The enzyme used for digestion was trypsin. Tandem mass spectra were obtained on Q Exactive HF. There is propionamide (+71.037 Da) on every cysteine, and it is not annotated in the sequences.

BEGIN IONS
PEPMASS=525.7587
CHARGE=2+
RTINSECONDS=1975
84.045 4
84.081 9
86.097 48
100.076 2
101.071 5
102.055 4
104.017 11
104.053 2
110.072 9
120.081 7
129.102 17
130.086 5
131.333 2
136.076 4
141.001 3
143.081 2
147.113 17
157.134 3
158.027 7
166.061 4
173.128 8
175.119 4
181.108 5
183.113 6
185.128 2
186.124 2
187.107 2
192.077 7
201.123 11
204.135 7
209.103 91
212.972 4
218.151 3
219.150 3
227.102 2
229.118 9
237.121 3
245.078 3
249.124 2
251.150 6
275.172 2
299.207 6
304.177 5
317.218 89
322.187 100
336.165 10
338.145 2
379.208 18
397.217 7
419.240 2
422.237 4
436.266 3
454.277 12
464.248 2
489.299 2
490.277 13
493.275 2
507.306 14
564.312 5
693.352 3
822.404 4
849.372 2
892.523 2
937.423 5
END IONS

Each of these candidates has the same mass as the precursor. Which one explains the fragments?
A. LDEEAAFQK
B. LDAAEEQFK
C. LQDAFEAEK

A

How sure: 99%
Peak labels: y1 (147.113) | y2 (275.172) | y3 (422.237) | y4 (493.275) | y5 (564.312) | y6 (693.352) | y7 (822.404) | y8 (937.423) | b2 (229.118) | y1-H2O (129.102) | y1-NH3 (130.086) | a2 (201.123) | immonium E-H2O (84.045) | immonium K-NH3 (84.081) | immonium L/I (86.097) | immonium Q (101.071) | immonium E (102.055) | immonium F (120.081)